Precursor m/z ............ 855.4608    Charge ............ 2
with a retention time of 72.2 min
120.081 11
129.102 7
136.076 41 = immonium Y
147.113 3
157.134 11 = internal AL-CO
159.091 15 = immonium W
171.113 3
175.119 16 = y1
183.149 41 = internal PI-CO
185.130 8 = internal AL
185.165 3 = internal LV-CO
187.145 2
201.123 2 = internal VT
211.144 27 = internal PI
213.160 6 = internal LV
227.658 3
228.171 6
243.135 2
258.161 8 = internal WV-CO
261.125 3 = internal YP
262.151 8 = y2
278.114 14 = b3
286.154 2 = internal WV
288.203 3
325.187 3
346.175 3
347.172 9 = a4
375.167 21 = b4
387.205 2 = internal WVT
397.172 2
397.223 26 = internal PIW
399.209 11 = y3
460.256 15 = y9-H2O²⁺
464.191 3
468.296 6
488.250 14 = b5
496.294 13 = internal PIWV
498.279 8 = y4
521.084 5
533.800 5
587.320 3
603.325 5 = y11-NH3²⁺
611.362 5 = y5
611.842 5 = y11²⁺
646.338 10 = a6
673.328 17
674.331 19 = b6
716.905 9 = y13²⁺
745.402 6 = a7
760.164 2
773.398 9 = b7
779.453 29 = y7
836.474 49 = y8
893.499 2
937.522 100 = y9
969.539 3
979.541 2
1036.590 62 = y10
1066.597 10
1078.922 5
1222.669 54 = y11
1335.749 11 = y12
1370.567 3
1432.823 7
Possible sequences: {"GGYPIWVTGPALVHSR": "almost certain"}
Molecular formula: C80H120N22O20 | Precursor mass error: +1.2 ppm | Backbone bonds with an ion: 12 of 15 | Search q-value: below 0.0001 | Order not shown by the fragments: G1-Y3, P10-A11

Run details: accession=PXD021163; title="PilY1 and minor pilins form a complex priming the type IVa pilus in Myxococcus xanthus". This sample is of Myxococcus xanthus DK 1622 origin. Sample conditions: strain: DK1622 derivative. Proteins were cut into peptides with trypsin. The instrument was Q Exactive.